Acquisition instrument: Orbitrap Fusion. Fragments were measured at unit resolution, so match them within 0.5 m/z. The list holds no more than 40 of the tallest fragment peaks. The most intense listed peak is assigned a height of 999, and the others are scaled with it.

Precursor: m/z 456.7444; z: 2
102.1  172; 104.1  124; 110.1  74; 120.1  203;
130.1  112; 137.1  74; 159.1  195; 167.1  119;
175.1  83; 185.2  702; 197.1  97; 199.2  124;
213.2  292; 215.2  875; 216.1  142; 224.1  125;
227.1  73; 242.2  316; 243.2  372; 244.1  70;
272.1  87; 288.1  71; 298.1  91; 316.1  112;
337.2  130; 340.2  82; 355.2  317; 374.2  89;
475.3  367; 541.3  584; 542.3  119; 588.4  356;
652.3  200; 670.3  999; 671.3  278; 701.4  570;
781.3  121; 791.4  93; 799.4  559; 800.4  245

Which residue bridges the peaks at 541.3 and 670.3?
Delta = 129.0; match: glutamate (E) (residue mass 129.0).

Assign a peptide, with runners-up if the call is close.
LEEWLGR(+10) (confidence 99%)

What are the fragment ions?
immonium W (159.1), y_1-H2O (167.1), y_1 (185.2), a_2 (215.2), y_2-H2O (224.1), y_2 (242.2), b_2 (243.2), y_3-H2O (337.2), y_3 (355.2), y_4 (541.3), y_4 iso1 (542.3), y_5 (670.3), y_6 (799.4), y_6 iso1 (800.4)

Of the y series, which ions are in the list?
y1, y2, y3, y4, y5 and y6.